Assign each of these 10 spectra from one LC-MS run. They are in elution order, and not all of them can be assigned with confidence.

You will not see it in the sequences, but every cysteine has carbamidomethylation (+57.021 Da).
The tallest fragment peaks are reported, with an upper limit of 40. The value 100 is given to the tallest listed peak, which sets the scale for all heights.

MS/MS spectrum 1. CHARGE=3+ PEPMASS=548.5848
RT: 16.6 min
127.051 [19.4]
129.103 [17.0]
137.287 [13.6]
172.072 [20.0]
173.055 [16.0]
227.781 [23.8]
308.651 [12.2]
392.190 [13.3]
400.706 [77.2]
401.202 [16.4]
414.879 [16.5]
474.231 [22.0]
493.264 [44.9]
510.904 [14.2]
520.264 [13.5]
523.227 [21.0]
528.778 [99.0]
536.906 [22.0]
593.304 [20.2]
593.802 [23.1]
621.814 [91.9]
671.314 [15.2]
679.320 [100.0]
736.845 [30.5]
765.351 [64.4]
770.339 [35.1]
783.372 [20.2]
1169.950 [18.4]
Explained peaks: no ion series assigned
Likeliest peptide: none found

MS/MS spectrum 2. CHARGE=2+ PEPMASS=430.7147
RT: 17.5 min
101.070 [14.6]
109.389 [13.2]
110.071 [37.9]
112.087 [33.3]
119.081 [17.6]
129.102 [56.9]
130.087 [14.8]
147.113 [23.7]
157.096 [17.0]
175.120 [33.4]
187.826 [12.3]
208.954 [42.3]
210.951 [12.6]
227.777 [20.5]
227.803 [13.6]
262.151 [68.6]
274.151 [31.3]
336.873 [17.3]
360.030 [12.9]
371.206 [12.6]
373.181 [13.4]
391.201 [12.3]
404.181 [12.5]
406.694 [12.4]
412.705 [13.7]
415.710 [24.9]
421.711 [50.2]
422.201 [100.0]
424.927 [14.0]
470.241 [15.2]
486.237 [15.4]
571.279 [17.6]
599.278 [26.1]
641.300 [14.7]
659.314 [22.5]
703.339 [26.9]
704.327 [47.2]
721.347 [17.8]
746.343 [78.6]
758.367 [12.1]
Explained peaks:
175.120: y1 +R
262.151: y2 +S
391.201: y3 +E
704.327: y6 +SPE
470.241: b4
599.278: b5 +E
373.181: y3-H2O
421.711: prec-H2O(2+)
422.201: prec-NH3(2+)
112.087: immonium R-NH3
Likeliest peptide: RSPEESR, 0.45

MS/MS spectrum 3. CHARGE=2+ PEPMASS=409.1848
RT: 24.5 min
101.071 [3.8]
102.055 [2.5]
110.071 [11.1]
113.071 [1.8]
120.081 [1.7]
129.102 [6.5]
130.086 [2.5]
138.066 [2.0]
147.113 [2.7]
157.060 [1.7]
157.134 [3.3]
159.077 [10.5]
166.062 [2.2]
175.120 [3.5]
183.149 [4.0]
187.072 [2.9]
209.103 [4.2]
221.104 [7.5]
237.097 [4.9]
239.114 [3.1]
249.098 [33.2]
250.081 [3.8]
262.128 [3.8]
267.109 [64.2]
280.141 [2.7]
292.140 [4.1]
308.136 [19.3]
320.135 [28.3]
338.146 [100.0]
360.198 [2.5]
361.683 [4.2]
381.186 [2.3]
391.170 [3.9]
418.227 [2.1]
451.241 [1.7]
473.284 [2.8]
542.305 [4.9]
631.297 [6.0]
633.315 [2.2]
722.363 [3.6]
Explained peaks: no ion series assigned
Likeliest peptide: none found

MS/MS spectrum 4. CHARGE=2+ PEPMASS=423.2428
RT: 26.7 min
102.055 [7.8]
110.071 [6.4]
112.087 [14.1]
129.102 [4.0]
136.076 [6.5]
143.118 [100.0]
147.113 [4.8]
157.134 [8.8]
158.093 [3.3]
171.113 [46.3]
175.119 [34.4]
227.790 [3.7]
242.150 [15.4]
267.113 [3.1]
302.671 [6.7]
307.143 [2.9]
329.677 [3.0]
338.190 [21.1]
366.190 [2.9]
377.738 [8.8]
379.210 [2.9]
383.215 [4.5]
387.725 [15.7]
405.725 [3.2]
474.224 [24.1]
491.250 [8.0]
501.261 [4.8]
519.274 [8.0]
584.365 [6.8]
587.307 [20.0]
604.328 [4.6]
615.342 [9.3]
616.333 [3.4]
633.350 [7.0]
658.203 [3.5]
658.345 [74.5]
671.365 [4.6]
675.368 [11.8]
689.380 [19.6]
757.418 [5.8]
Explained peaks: no ion series assigned
Likeliest peptide: no peptide assigned

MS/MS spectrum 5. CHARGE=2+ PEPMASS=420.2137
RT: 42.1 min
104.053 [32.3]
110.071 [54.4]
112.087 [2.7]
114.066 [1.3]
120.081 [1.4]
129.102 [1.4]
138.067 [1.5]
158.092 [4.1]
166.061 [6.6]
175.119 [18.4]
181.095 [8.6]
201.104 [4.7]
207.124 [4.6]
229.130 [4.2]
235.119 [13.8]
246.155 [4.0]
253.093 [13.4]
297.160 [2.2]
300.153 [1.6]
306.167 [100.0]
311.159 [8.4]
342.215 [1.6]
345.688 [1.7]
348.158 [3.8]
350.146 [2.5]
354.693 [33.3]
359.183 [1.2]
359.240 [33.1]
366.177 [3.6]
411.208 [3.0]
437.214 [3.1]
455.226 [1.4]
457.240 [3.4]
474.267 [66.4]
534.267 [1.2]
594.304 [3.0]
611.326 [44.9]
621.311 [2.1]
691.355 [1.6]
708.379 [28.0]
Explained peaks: no ion series assigned
Likeliest peptide: unidentified

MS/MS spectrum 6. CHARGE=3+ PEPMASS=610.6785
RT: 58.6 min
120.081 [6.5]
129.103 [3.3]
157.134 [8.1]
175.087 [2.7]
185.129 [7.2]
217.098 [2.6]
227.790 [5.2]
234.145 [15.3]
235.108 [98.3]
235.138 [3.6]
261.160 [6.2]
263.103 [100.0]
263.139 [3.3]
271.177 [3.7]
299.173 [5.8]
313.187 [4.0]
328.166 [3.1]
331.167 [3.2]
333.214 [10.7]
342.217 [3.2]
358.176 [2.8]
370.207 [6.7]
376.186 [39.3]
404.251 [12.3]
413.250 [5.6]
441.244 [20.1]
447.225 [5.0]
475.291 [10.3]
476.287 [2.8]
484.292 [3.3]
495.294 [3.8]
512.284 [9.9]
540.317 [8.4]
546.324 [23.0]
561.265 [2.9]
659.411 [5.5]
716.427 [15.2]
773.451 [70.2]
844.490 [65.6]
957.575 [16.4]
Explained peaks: no ion series assigned
Likeliest peptide: unidentified
Some peaks fit a peptide that may have been co-isolated: DFLAGGIAAAVSK, 2+, precursor 610.34. Ions: y2 234.145, b2 263.103, y3 333.214, b3 376.186, y4 404.251, b4 447.225, y5 475.291, y6 546.324, b6 561.265, y7 659.411, y8 716.427, y9 773.451, y10 844.490, y11 957.575

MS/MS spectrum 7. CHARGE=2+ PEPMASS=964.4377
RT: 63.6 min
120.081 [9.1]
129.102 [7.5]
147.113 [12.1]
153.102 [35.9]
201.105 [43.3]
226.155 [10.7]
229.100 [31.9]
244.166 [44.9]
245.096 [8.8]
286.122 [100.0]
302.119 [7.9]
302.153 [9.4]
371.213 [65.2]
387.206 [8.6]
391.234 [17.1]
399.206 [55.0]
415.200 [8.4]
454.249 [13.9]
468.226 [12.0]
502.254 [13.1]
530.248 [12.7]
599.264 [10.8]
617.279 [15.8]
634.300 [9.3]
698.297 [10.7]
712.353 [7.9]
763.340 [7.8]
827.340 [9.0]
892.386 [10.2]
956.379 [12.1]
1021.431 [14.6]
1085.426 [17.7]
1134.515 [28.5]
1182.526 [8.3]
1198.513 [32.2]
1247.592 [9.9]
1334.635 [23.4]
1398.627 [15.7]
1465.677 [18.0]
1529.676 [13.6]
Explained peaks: no ion series assigned
Likeliest peptide: none found

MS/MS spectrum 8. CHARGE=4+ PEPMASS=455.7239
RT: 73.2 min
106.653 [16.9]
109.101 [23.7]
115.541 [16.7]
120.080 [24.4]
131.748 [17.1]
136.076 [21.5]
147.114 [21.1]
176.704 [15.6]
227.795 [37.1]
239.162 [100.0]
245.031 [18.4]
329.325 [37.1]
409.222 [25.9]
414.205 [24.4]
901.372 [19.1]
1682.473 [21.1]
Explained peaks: no ion series assigned
Likeliest peptide: no peptide assigned

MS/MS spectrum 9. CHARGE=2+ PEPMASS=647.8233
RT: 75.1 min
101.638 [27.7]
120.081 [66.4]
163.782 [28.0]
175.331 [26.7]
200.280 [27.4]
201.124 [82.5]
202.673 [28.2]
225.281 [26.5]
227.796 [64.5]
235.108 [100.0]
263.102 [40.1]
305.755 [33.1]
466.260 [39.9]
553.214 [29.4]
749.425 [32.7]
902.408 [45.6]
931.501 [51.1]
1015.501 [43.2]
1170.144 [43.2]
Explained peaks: no ion series assigned
Likeliest peptide: no confident match

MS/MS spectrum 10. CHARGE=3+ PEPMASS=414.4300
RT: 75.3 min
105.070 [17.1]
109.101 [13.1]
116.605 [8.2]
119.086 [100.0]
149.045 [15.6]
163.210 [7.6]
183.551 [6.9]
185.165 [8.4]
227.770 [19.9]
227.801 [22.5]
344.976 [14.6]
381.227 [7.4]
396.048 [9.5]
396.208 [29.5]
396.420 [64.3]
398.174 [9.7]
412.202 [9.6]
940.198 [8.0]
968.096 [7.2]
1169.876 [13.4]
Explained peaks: no ion series assigned
Likeliest peptide: no reliable match

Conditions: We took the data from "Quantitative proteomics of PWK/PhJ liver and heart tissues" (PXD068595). Taxon: Mus musculus. Sample conditions: strain: PWK/PhJ; material: heart. The digesting enzyme was trypsin. Instrument: Orbitrap Exploris 480; fragmentation: HCD.